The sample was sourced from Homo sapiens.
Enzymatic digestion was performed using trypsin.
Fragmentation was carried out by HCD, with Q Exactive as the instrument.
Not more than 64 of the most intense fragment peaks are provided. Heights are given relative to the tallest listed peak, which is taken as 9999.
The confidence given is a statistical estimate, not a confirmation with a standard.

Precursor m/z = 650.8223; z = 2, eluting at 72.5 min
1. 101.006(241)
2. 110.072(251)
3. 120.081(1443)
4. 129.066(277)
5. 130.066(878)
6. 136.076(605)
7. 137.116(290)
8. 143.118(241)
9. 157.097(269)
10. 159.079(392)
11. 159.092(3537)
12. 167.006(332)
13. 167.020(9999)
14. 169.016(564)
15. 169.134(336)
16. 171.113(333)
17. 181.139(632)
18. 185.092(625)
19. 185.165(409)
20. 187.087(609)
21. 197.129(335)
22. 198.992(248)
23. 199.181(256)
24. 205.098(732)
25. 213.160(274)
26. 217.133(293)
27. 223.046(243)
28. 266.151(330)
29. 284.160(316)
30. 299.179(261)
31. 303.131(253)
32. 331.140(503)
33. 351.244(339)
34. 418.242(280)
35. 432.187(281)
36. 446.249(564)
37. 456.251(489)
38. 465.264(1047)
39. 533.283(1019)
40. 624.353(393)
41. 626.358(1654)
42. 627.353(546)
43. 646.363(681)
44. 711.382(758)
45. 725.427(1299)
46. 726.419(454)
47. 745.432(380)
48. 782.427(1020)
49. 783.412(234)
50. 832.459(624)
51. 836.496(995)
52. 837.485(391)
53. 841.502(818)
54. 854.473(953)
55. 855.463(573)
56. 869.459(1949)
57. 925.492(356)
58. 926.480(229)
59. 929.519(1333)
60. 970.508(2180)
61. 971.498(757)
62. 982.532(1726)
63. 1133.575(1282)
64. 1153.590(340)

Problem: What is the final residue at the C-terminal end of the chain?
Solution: That is arginine (R).

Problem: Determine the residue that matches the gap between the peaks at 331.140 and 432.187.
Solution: They sit 101.047 apart, and that matches threonine (T) (residue mass 101.048).

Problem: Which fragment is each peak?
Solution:
- imm. W, 159.09
- y1, 181.14
- b3, 331.14
- y3, 351.24
- b4, 432.19
- y5, 624.35
- y6, 711.38
- y7, 782.43
- y8, 869.46
- y9, 970.51

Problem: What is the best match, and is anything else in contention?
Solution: SGWTSASSWAVR(+6.02) 0.99